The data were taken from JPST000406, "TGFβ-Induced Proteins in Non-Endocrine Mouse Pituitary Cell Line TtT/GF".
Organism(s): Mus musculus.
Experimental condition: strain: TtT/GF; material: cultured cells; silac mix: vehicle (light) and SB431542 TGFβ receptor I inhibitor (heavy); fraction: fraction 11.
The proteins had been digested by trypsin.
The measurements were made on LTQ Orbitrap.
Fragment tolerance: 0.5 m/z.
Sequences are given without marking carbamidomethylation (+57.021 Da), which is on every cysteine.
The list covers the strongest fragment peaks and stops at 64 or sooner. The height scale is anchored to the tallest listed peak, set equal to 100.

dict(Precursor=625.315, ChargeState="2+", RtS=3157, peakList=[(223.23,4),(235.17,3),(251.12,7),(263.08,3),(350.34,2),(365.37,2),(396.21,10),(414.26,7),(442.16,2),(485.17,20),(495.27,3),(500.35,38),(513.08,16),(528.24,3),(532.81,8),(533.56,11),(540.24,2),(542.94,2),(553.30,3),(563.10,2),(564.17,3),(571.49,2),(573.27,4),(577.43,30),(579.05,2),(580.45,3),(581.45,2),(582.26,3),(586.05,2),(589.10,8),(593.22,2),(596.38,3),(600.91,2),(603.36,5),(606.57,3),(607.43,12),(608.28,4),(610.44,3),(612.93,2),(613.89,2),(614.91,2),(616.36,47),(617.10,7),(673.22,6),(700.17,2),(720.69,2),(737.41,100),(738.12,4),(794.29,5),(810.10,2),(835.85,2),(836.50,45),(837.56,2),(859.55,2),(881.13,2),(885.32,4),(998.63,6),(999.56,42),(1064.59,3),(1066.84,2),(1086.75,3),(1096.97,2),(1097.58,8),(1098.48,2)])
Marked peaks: a2+ 223.23 | y2-NH3+ 235.17 | b2+ 251.12 | y3+ 365.37 | b3-H2O+ 396.21 | b3+ 414.26 | a4+ 485.17 | b4-H2O+ 495.27 | y8++ 500.35 | b4+ 513.08 | y5+ 577.43 | prec-H2O++ 616.36 | b5+ 673.22 | y6+ 737.41 | y7+ 836.50 | y7+ iso1 837.56 | b7+ 885.32 | b8+ 998.63 | y8+ 999.56 | b9+ 1097.58 | b9+ iso1 1098.48
Suggested sequence: YSYVCPDLVK(+6.02), near certain, 99%
Theoretical neutral mass: 1248.6156 Da
Bond coverage: 7 of 9
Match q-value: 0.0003
Source protein: Actin-related protein 3 (Actr3, Q99JY9)
Neutral mass: 1248.615 Da
Stretches of unproven order: Y1-S2, P6-D7